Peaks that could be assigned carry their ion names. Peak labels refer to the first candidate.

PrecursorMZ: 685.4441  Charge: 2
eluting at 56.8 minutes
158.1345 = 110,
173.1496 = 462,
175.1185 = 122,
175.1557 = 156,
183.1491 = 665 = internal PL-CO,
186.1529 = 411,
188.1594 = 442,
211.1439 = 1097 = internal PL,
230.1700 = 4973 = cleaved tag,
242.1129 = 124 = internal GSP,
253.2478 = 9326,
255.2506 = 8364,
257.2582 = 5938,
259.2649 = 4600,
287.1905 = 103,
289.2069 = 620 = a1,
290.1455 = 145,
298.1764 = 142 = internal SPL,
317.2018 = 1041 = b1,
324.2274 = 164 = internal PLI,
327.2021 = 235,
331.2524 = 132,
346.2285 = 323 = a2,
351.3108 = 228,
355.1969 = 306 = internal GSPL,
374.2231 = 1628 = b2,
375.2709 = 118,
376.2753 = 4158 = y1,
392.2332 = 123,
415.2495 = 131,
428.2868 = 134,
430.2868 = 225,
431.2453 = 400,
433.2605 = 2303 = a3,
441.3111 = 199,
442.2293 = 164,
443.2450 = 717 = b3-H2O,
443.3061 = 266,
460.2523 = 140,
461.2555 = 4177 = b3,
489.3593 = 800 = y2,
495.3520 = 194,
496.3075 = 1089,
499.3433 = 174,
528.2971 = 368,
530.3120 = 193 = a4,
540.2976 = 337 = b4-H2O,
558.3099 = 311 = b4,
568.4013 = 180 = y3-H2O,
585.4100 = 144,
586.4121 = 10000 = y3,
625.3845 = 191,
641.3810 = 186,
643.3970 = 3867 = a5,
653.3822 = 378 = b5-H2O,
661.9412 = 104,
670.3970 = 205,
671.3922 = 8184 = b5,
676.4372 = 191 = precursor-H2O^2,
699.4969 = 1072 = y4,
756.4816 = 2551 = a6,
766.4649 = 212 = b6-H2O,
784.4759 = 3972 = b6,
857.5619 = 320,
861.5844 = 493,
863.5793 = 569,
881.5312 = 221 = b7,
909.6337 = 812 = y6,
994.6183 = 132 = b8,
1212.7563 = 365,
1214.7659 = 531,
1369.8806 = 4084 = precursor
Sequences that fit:
1. [TMT6plex]-SGSPLIPLK[TMT6plex] (confidence 0.99)
Modifications: a TMT 6/10/11-plex tag on the N-terminus and a TMT 6/10/11-plex tag on K9; Molecular formula: C58[13C]8H114N12[15N]2O16; Theoretical neutral mass: 1368.8746 Da; Explained intensity: 61%; Source protein: UspA domain-containing protein (KIW84_076603, A0A9D5A1D2); Protein positions: 81-89; Protein's organism: Pisum sativum; Precursor neutral mass: 1368.874 Da

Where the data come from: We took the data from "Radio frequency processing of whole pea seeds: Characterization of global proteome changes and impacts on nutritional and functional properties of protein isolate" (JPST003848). Sample: Lathyrus oleraceus subsp. oleraceus. The sample: material: seed protein isolate. Proteolysis: trypsin. The mass spectrometer was Q Exactive.